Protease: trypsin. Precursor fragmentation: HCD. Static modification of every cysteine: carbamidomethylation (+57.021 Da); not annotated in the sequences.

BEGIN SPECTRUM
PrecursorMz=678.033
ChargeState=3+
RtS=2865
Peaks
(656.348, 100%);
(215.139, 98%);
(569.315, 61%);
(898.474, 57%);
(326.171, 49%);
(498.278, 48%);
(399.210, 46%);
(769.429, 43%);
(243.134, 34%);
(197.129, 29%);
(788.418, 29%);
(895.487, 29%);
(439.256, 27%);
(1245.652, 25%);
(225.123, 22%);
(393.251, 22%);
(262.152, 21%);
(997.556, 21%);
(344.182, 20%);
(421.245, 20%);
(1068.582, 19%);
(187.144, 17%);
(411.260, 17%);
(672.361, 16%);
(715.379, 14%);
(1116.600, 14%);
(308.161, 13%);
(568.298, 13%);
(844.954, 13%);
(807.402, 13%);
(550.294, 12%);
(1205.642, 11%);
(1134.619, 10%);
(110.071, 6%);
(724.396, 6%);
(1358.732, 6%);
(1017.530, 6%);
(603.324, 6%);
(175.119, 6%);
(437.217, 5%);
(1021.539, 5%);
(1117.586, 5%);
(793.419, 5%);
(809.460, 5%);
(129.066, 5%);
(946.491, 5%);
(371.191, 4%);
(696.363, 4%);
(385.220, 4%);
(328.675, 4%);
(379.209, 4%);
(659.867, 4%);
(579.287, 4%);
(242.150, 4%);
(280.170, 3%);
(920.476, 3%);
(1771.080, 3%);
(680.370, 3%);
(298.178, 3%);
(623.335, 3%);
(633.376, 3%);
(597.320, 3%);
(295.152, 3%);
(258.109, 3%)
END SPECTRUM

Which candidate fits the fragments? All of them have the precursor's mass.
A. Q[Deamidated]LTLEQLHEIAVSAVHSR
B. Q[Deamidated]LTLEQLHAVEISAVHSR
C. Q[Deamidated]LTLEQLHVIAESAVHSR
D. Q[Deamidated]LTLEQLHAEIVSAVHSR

B: Q[Deamidated]LTLEQLHAVEISAVHSR. Matched ions (b and y): 16 for A, 21 for B, 16 for C and 17 for D.

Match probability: 0.99
Fragment assignments: imm. H 110.071; y1 175.119; a2 215.139; b2-H2O 225.123; int(QL) 242.150; b2 243.134; int(EQ) 258.109; y2 262.152; b3-H2O 326.171; y6^2+ 328.675; b3 344.182; int(LEQ) 371.191; int(QLH) 379.209; y7^2+ 385.220; y3 399.210; int(HAVE) 437.217; b4-H2O 439.256; y4 498.278; b5-H2O 568.298; y5 569.315; y16^3+ 597.320; y11^2+ 603.324; b11-H2O^2+ 623.335; y6 656.348; y12^2+ 659.867; precursor-NH3^3+ 672.361; b12-NH3^2+ 680.370; b6-H2O 696.363; y13-NH3^2+ 715.379; y7 769.429; y14^2+ 788.418; y15^2+ 844.954; y16^2+ 895.487; y8 898.474; b17-H2O^2+ 920.476; b8-H2O 946.491; y9 997.556; b9-H2O 1017.530; y10 1068.582; b10-H2O 1116.600; b10-NH3 1117.586; b10 1134.619; y11 1205.642; b11-H2O 1245.652; b12-H2O 1358.732